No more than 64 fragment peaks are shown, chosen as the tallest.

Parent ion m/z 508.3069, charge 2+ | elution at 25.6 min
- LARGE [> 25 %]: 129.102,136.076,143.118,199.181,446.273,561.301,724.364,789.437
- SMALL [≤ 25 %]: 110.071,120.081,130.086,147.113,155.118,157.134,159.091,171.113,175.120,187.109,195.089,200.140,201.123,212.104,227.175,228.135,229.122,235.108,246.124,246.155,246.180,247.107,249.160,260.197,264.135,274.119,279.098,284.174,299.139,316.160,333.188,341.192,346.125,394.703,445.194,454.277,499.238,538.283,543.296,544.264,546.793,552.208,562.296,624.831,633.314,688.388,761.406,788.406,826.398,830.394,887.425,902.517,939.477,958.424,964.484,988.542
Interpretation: ILTEDVVVK
How sure: 0.85
Molecular formula: C46H82N10O15; Monoisotopic mass: 1014.5961 Da; Precursor error: +3.1 ppm; Bonds covered: 5 of 8; Observed mass: 1014.599 Da
Fragment matches: 129.10 y1-18 | 130.09 y1-17 | 147.11 y1 | 199.18 a2 | 227.18 b2 | 246.18 y2 | 688.39 y6 | 789.44 y7 | 902.52 y8

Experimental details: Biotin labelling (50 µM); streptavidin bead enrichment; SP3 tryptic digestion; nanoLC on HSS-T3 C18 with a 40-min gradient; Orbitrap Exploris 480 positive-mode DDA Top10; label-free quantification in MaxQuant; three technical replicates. Sample conditions: organism: Plasmodium falciparum; strain: NF54; extract: streptavidin pull-down of biotinylated proteins; method: nanoLC-MS/MS Orbitrap Exploris 480 DDA positive mode. Proteolytic enzyme: trypsin. Ions fragmented via HCD.